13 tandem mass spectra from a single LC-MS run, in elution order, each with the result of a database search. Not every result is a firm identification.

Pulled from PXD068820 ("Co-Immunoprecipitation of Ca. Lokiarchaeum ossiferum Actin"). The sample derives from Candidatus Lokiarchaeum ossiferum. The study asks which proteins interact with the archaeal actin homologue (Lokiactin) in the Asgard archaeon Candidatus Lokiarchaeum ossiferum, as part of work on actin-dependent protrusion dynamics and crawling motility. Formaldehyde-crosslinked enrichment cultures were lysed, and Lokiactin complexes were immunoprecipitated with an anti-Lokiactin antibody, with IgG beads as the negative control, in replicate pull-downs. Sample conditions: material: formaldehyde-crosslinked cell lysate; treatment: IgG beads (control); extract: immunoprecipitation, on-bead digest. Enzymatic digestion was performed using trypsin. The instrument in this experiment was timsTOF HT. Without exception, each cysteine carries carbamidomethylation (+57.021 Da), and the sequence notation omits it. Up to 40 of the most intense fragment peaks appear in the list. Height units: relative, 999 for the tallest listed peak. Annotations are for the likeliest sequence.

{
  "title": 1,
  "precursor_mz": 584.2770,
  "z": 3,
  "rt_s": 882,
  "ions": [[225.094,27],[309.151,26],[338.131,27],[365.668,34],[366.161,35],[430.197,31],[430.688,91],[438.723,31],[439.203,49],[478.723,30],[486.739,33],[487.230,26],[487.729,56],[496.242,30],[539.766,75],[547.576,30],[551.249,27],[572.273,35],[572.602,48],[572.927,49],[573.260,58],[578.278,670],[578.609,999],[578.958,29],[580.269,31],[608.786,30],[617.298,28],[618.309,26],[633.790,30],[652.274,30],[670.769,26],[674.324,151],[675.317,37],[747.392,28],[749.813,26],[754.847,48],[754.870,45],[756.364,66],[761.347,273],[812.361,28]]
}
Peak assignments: 617.298 y5 | 309.151 y5(2+) | 674.324 y6 | 761.347 y7 | 754.870 y13(2+) | 439.203 b7(2+) | 551.249 y10-NH3(2+) | 225.094 b2-H2O | 365.668 b6-H2O(2+) | 366.161 b6-NH3(2+) | 430.197 b7-H2O(2+) | 430.688 b7-NH3(2+) | 486.739 b8-H2O(2+) | 487.230 b8-NH3(2+) | 652.274 b12-NH3(2+) | 578.278 precursor-H2O(3+) | 578.609 precursor-NH3(3+)
Best match: QNHRPDELSGGEQQR
Confidence: 90%
Mods: none | Explained intensity: 75% | Source protein: Vitamin B12 import ATP-binding protein BtuD (NEF87_001750, A0ABY6HPL8)

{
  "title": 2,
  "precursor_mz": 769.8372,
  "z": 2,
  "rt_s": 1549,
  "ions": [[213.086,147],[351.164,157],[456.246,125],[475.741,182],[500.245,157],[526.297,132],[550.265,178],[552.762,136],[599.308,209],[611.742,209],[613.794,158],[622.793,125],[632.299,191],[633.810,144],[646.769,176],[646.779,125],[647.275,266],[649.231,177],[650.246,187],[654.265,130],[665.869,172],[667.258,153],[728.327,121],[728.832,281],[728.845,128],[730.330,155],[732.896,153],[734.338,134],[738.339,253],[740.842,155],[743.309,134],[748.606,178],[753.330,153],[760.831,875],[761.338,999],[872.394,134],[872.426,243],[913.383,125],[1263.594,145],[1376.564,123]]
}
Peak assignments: 500.245 y4 | 599.308 y5 | 872.426 y7 | 552.762 y9(2+) | 622.793 y11-H2O(2+) | 213.086 b2-CH4SO | 649.231 b6-H2O | 760.831 precursor-H2O(2+) | 761.338 precursor-NH3(2+)
Best match: EM(+15.99)GTTMCIVTHDK
Confidence: 60%
Other contenders: EMGTTM(+15.99)CIVTHDK 30%
Source protein: ABC transporter ATP-binding protein (NEF87_004356, A0ABY6HX17)

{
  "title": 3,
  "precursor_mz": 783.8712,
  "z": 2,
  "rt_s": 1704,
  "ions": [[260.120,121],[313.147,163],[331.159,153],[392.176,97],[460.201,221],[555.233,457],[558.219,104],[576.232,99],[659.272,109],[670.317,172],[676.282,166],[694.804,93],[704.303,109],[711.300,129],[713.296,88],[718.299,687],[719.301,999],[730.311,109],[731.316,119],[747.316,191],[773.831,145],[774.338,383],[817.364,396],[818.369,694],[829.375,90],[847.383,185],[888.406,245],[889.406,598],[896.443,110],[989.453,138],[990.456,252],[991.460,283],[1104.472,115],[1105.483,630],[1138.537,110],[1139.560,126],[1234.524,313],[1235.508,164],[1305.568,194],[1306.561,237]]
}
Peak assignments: 896.443 y8 | 1138.537 y10 | 1234.524 b11
Best match: DIAENQSQFSNVSK
Confidence: 60%

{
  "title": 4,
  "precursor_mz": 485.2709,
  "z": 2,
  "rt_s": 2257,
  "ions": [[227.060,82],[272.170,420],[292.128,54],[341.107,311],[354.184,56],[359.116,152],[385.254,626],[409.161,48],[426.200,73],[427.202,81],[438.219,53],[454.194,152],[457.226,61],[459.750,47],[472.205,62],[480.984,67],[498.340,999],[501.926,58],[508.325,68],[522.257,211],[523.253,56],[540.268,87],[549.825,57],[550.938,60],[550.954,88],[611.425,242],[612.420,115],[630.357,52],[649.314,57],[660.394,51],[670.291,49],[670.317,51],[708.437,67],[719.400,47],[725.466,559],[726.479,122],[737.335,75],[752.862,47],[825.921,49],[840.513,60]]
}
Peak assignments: 272.170 y2 | 385.254 y3 | 498.340 y4 | 611.425 y5 | 725.466 y6 | 359.116 b3 | 472.205 b4 | 708.437 y6-NH3 | 341.107 b3-H2O | 454.194 b4-H2O
Best match: EDNLLIPR
Confidence: 99%
Mods: none | Explained intensity: 63% | Source protein: Small ribosomal subunit protein uS2 (rps2, A0ABY6I038)

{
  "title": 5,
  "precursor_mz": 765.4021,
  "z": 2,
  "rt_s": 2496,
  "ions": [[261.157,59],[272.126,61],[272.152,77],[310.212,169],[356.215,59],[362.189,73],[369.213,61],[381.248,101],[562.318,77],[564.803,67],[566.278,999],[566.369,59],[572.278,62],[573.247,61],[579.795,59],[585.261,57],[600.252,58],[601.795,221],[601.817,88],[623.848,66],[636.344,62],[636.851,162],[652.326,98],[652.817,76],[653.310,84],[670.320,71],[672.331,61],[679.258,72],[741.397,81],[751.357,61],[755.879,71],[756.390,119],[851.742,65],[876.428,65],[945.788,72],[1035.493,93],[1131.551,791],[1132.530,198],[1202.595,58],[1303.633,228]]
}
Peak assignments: 876.428 y8 | 1131.551 y11 | 566.278 y11(2+) | 1202.595 y12 | 601.795 y12(2+) | 1303.633 y13 | 652.326 y13(2+) | 310.212 b3-H2O | 381.248 b4-H2O | 756.390 precursor-H2O(2+) | 272.126 internal GDV | 369.213 internal PGTL
Best match: IITAPGTLEGGDVMR
Confidence: 90%
Mods: none | Explained intensity: 58% | Source protein: N(G),N(G)-dimethylarginine dimethylaminohydrolase (NEF87_001307, A0ABY6HRK3)

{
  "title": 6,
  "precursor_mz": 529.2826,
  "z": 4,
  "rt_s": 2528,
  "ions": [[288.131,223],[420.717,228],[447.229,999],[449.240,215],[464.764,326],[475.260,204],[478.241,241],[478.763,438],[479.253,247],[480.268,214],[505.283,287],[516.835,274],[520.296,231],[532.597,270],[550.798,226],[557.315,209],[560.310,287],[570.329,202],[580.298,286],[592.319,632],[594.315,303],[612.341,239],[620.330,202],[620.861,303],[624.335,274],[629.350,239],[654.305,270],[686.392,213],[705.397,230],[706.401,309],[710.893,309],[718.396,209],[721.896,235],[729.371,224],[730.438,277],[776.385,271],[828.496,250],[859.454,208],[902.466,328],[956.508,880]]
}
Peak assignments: 505.283 y4 | 705.397 y6 | 629.350 y12(2+) | 592.319 b5 | 956.508 b9 | 478.763 b9(2+) | 612.341 b12(2+) | 620.330 y12-H2O(2+) | 420.717 b8-NH3(2+)
Best match: NLVQHGHAVPLGGELSTWAK
Confidence: 90%
Mods: none | Explained intensity: 28% | Source protein: H(2)/formate:CoB-CoM heterodisulfide,ferredoxin reductase subunit C1 (NEF87_002032, A0ABY6HSB2)

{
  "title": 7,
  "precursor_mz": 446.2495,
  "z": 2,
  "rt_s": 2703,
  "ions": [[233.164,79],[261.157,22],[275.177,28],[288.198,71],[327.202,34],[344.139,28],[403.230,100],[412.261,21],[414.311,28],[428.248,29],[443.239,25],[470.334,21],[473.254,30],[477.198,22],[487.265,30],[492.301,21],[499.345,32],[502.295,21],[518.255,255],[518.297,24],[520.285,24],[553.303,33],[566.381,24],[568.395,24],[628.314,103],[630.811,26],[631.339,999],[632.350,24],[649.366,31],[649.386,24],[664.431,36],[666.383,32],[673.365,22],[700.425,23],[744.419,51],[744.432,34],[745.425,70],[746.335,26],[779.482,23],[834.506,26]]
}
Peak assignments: 288.198 y2 | 403.230 y3 | 518.255 y4 | 631.339 y5 | 744.419 y6 | 261.157 b2 | 233.164 a2
Best match: FIIDDLR
Confidence: 99%
Mods: none | Explained intensity: 61% | Source protein: HTH-type transcriptional regulator (NEF87_001590, A0ABY6HPH1)

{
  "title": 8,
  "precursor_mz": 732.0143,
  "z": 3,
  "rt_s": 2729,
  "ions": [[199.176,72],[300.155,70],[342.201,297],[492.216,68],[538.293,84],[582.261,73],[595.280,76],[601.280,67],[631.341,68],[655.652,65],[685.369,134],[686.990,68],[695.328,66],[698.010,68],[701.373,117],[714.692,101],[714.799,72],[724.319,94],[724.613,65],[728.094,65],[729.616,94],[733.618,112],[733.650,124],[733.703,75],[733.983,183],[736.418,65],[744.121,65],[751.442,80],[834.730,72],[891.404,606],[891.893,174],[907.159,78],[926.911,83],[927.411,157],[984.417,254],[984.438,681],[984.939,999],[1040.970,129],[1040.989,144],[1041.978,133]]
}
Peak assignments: 701.373 y5 | 891.404 y14(2+) | 926.911 y15(2+) | 984.438 y16(2+) | 1040.970 y17(2+) | 342.201 b3 | 695.328 y11-NH3(2+) | 300.155 internal LDA | 927.411 y15(2+) M+1 | 984.939 y16(2+) M+1
Best match: ILDAPYDM(+15.99)CIGVEPDWRK
Confidence: 90%
Mods: oxidation on M8 | Explained intensity: 53% | Source protein: MobA-like NTP transferase domain-containing protein (NEF87_004220, A0ABY6HWM5)

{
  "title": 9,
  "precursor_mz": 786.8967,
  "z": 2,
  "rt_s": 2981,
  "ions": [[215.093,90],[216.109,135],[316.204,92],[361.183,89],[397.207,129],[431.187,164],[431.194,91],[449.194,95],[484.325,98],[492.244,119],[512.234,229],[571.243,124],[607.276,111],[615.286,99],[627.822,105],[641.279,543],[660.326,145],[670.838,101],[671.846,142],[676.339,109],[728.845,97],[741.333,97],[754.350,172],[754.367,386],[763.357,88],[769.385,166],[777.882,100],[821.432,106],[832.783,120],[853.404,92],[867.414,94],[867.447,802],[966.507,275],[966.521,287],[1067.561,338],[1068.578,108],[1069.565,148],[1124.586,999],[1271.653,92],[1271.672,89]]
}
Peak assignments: 397.207 y3 | 512.234 y4 | 641.279 y5 | 754.367 y6 | 867.447 y7 | 966.521 y8 | 1067.561 y9 | 1124.586 y10 | 1271.653 y11 | 607.276 b6 | 627.822 y11-NH3(2+) | 670.838 y12-H2O(2+) | 728.845 y13-NH3(2+) | 431.194 b4-H2O | 777.882 precursor-H2O(2+)
Best match: VDSFGTVLIEDSYK
Confidence: 99%
Mods: none | Explained intensity: 59% | Source protein: Ribophorin 1 superfamily protein (NEF87_004444, A0ABY6HXA6)

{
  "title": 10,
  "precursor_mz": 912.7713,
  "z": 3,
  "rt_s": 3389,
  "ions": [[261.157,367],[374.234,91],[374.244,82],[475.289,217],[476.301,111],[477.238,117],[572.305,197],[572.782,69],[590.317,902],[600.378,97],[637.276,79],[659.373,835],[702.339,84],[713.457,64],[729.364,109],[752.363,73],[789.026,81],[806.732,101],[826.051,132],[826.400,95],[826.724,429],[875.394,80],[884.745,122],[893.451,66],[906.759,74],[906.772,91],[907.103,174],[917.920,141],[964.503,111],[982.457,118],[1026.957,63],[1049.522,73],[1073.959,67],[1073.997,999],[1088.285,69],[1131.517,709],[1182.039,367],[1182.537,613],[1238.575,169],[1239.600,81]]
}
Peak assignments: 729.364 y8 | 572.782 y12(2+) | 917.920 y17(2+) | 1073.997 y21(2+) | 1131.517 y22(2+) | 1182.039 y23(2+) | 1238.575 y24(2+) | 826.051 y24(3+) | 261.157 b2 | 374.244 b3 | 475.289 b4 | 590.317 b5 | 1049.522 b10 | 572.305 b5-H2O | 906.772 precursor-H2O(3+) | 907.103 precursor-NH3(3+) | 1182.537 y23(2+) M+1
Best match: LFLTDPSGAFWGYHACAIGNGSPAAR
Confidence: 90%
Mods: only the fixed ones | Explained intensity: 63% | Source protein: Proteasome subunit alpha (NEF87_002554, A0ABY6HRY4)

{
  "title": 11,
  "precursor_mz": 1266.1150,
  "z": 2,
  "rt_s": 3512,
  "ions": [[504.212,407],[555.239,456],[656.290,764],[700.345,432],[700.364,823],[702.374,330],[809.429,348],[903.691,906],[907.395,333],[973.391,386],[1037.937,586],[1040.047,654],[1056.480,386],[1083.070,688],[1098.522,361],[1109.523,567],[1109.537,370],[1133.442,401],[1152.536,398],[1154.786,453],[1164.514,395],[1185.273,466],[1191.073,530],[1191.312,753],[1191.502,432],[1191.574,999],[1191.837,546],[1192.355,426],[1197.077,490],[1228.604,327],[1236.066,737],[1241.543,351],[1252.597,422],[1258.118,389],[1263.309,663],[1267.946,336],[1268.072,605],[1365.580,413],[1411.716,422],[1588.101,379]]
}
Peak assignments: 700.364 y6 | 1228.604 y11 | 1152.536 y21(2+) | 656.290 b6
Best match: NISPEDSYINGLMNPSVGGYLYK
Confidence: 60%

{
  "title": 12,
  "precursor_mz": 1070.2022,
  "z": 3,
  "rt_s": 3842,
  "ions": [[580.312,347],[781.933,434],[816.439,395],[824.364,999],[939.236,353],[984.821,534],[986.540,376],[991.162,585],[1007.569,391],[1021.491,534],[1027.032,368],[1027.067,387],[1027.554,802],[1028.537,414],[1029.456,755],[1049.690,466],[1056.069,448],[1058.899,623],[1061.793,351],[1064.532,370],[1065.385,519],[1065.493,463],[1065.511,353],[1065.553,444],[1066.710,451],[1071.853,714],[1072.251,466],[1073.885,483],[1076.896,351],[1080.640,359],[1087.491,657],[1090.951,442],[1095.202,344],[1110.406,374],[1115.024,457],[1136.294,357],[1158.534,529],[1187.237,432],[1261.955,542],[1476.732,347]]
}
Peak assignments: 1080.640 y9 | 1027.032 y19(2+) | 824.364 b15(2+) | 1029.456 b19(2+) | 816.439 y15-NH3(2+) | 1064.532 precursor-NH3(3+)
Best match: LFGCEHANVQPYSGSPANQAVYFALLNLK
Confidence: 60%

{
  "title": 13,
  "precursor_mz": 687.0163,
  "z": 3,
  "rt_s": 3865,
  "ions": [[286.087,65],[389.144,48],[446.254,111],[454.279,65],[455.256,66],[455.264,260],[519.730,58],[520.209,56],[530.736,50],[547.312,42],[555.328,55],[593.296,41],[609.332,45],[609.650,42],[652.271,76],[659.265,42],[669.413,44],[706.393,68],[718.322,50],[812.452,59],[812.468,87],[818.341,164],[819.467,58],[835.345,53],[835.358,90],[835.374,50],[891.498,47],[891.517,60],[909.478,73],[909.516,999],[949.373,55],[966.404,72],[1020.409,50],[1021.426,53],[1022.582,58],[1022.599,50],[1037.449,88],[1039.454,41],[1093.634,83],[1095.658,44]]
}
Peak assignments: 454.279 y4 | 555.328 y5 | 812.468 y8 | 909.516 y9 | 455.264 y9(2+) | 1022.599 y10 | 1093.634 y11 | 547.312 y11(2+) | 389.144 b3 | 835.358 b7 | 966.404 b8 | 1037.449 b9 | 891.498 y9-H2O | 446.254 y9-H2O(2+)
Best match: WDSLGEFMALPGSLTHIGK
Confidence: 90%
Mods: none | Explained intensity: 58% | Source protein: Isocitrate dehydrogenase (NADP(+)) (NEF87_000071, A0ABY6HMJ4)